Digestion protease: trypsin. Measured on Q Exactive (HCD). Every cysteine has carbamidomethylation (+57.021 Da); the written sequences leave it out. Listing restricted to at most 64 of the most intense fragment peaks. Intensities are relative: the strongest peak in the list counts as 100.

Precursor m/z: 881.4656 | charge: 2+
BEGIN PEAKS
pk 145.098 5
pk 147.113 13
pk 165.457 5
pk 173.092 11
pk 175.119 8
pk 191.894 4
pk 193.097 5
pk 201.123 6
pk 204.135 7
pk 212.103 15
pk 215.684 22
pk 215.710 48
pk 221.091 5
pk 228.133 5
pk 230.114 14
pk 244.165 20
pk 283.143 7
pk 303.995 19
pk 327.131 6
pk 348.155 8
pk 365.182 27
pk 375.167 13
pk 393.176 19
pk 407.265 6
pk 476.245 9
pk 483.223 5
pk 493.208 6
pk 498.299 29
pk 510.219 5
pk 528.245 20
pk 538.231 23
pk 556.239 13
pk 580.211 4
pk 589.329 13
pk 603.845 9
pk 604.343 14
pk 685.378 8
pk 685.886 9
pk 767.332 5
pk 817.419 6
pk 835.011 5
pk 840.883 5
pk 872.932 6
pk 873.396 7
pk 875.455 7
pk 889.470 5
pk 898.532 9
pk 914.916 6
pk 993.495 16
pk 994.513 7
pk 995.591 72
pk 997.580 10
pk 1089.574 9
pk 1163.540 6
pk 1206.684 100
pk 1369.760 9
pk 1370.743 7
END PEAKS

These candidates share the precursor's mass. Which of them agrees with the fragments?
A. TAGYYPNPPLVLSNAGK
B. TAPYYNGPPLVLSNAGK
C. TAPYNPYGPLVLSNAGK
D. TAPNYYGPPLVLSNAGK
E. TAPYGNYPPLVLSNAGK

Option A, TAGYYPNPPLVLSNAGK. The number of matched b and y ions is 16 for A, 9 for B, 6 for C, 9 for D and 9 for E.

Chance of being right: 0.99
Fragment assignments: 145.10: a2+ | 147.11: y1+ | 173.09: b2+ | 193.10: int(GY-CO) | 201.12: int(LS) | 204.14: y2+ | 212.10: b3-H2O+ | 221.09: int(GY) | 230.11: b3+ | 365.18: a4+ | 375.17: b4-H2O+ | 393.18: b4+ | 407.27: int(PPLV) | 476.25: y5+ | 498.30: y10++ | 528.25: a5+ | 538.23: b5-H2O+ | 556.24: b5+ | 589.33: y6+ | 603.85: y12++ | 685.38: y13++ | 767.33: b7+ | 898.53: y9+ | 995.59: y10+ | 1206.68: y12+ | 1369.76: y13+